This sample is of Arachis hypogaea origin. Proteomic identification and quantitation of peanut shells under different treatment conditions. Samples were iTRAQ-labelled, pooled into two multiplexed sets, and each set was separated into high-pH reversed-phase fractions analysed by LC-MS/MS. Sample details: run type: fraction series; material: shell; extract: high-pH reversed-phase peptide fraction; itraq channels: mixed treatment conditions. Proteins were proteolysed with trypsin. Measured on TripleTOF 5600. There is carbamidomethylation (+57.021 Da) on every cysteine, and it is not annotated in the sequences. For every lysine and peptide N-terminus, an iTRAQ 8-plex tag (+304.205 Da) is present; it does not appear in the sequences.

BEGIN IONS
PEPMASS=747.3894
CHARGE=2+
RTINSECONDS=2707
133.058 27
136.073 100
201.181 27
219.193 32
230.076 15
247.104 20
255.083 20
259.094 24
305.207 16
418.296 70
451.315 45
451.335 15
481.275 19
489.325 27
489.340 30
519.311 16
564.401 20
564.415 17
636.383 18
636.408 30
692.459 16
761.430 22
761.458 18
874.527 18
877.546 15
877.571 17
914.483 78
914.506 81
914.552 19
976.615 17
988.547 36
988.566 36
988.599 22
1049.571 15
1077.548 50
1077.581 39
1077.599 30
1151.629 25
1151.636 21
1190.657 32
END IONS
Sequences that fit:
- LAFYDYIGNN (99%)
Elemental formula: C63[13C]7H100N15[15N]O20
Share of listed intensity explained: 36%
Bonds covered: 7 of 9
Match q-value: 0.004
Observed mass: 1492.764 Da
Residues the ladder does not order: Y4-D5
Peak annotations: 136.073 (Imm-Y), 914.483 (b5), 418.296 (b1), 1077.548 (b6), 1190.657 (b7), 636.408 (b3), 489.340 (b2), 247.104 (y2), 230.076 (y2-NH3)